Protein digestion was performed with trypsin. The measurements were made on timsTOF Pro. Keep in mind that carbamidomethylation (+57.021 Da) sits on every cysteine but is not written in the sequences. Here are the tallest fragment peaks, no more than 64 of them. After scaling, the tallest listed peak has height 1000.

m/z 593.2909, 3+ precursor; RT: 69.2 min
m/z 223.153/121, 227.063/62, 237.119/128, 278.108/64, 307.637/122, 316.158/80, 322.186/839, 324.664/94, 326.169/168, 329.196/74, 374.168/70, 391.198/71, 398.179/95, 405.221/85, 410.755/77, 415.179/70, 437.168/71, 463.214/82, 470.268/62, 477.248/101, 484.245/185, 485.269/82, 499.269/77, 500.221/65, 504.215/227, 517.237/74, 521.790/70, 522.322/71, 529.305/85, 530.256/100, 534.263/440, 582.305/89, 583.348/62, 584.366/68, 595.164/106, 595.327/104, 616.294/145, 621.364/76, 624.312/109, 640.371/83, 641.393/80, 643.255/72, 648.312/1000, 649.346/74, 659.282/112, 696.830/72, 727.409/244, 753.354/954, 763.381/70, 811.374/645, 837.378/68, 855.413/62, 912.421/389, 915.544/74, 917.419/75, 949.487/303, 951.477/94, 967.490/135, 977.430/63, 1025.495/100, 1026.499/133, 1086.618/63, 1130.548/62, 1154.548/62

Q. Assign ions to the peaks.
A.
322.19  y2
534.26  y4
648.31  y5
324.66  y5^2
811.37  y6
912.42  y7
1025.50  y8
1154.55  y9
477.25  b4
624.31  b5
753.35  b6
967.49  b8
484.25  b8^2
1130.55  b9
517.24  y4-NH3
949.49  b8-H2O
223.15  a2
374.17  int PEF
616.29  int PEFEI

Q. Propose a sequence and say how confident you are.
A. HIPEFEITYNPDFR - very strong, 99%

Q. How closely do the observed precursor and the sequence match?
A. Theoretical m/z = 593.2897, thus error = +2.1 ppm.

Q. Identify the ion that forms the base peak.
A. m/z 648.312 corresponds to y5, i.e. the last 5 residues (NPDFR), charge 1+.

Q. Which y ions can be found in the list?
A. y2, y4, y5, y6, y7, y8 and y9.

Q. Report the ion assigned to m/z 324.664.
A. m/z: 324.664 | Ion: y5^2 | Description: the last 5 residues (NPDFR), charge 2+